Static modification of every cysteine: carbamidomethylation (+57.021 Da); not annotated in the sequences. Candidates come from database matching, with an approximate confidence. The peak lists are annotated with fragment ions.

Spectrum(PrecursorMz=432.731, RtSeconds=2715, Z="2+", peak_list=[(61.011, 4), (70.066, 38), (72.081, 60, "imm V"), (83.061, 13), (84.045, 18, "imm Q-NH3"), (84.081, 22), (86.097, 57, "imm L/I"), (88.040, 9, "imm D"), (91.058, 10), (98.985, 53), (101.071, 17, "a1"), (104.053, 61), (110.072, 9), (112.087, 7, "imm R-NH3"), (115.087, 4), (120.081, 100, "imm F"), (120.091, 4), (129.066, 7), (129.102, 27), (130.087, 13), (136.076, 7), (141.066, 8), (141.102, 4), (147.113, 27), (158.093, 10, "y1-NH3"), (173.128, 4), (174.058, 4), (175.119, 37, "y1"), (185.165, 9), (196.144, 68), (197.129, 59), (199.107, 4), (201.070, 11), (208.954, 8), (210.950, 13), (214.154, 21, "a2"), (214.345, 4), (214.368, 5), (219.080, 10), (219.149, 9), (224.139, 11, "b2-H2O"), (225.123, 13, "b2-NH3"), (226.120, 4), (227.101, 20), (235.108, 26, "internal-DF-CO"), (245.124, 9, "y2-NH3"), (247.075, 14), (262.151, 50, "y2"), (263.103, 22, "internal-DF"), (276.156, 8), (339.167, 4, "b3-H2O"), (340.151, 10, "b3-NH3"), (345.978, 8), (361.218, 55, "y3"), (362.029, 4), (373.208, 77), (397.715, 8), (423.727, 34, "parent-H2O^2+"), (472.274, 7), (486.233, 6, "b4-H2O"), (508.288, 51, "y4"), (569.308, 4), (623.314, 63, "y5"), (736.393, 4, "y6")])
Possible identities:
#1 QLDFVSR	confident
Mods: none | Bond coverage: 6 of 6 | Protein: Uncharacterized protein (DPMN_176532, A0A9D4E9N2) | Protein's organism: Dreissena polymorpha | Observed mass: 863.447 Da | Residues whose order the peaks leave open: none

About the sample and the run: This sample is of Dreissena polymorpha origin. The digest was prepared with trypsin. These spectra were measured on Q Exactive HF.